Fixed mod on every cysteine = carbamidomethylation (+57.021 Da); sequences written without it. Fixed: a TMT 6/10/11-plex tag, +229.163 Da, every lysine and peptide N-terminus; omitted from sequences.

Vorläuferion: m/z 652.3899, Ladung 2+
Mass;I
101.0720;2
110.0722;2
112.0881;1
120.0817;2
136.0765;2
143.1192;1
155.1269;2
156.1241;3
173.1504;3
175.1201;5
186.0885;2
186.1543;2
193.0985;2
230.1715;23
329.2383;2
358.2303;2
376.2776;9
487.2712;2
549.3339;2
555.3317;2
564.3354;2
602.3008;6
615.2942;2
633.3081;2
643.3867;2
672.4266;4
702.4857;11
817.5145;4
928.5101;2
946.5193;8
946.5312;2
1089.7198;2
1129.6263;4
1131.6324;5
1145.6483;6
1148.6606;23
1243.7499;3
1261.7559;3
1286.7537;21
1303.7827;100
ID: QEDVARK
Match probability: 90%
Alternative assignments: none
PTMs: only the fixed ones
Chemical formula: C50[13C]8H100N14[15N]2O17
Theoretical neutral mass: 1302.7661 Da
Error: -0.7 ppm
Share of listed intensity explained: 58%
Protein match: Helix-turn-helix XRE-family like protein (H16_B1672, Q0K0L7)
Protein positions: 28-34
Species: Cupriavidus necator
Precursor neutral mass: 1302.765 Da
Peak labels:
- y1, 376.2776
- y4, 702.4857
- y5, 817.5145
- b1, 358.2303
- b2, 487.2712
- b3, 602.3008
- b6, 928.5101
- p-H2O^2, 643.3867
- p, 1303.7827
- immonium Q, 101.0720
- immonium R-NH3, 112.0881
- whole tag, 230.1715

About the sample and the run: Derived from Cupriavidus necator H16. The sample: strain: H16; material: cells. enzyme=trypsin. Spectra from Q Exactive. Multiply charged fragments may be listed at their singly charged m/z, since the data were charge-deconvoluted.